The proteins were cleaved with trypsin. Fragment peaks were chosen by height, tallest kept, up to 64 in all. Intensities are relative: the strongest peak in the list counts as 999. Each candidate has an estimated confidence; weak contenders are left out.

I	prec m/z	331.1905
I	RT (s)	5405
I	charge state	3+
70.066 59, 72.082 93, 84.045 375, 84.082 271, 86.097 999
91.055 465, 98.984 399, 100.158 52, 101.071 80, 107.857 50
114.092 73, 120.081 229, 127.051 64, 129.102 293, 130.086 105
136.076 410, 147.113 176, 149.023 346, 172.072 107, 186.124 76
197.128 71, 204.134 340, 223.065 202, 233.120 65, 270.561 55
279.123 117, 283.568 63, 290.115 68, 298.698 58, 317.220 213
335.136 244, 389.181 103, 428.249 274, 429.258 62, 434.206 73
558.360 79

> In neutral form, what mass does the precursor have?
990.550 Da, found by subtracting 1.00728 from the m/z and multiplying the difference by 3.

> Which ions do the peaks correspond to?
- 147.113: y1 +K
- 204.134: y2 +G
- 317.220: y3 +L
- 558.360: y5 +IQ
- 172.072: b2 +GN
- 335.136: b3 +Y
- 434.206: b4 +V
- 129.102: y1-H2O
- 130.086: y1-NH3
- 186.124: y2-H2O
- 428.249: y4-NH3
- 72.082: Imm-V
- 84.045: Imm-Q-NH3
- 84.082: Imm-K-NH3
- 86.097: Imm-L/I
- 101.071: Imm-Q
- 136.076: Imm-Y

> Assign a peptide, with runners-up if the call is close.
  GNYVIQLGK, probability 99%

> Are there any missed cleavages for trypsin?
None.

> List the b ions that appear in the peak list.
b2, b3 and b4.